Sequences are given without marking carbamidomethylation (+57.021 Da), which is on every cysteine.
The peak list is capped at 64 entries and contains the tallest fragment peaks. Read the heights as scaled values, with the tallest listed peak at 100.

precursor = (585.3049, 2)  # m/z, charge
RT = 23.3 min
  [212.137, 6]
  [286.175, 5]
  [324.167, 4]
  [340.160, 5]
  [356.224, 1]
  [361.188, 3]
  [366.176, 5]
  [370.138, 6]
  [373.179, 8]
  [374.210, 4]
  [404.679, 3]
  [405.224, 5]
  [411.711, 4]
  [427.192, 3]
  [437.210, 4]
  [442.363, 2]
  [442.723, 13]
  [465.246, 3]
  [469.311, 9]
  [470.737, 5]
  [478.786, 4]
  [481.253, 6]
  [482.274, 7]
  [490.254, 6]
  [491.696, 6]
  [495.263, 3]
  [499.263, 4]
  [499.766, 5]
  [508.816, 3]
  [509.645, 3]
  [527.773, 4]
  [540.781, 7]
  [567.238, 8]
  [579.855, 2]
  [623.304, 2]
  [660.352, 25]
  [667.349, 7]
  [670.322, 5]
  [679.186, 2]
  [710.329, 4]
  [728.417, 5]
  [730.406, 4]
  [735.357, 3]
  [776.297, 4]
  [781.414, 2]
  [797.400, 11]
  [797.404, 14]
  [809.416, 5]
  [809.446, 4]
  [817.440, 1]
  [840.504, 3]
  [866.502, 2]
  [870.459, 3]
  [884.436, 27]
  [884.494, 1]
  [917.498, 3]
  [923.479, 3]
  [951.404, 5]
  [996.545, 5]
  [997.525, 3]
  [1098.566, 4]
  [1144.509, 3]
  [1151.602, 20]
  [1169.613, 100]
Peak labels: 286.175: b3+, 442.723: y7++, 490.254: y8-H2O++, 499.263: y8++, 540.781: y9-H2O++, 660.352: y5+, 781.414: a8+, 797.404: y6+, 809.416: b8+, 884.436: y7+, 997.525: y8+, 1098.566: y9+
Likeliest peptide: ATLSHGEIWR 0.99
Formula: C52H80N16O15
Calculated mass: 1168.5989 Da
Mass error: -3.1 ppm
Bond coverage: 6 of 9
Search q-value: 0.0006
Organism: Caulobacter vibrioides
Observed mass: 1168.595 Da
Residues whose order the peaks leave open: G6-I8, W9-R10

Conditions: Derived from Caulobacter vibrioides NA1000. Experimental condition: strain: NA1000; medium: PYE. Protein cleavage by trypsin. The spectra were recorded on timsTOF Pro.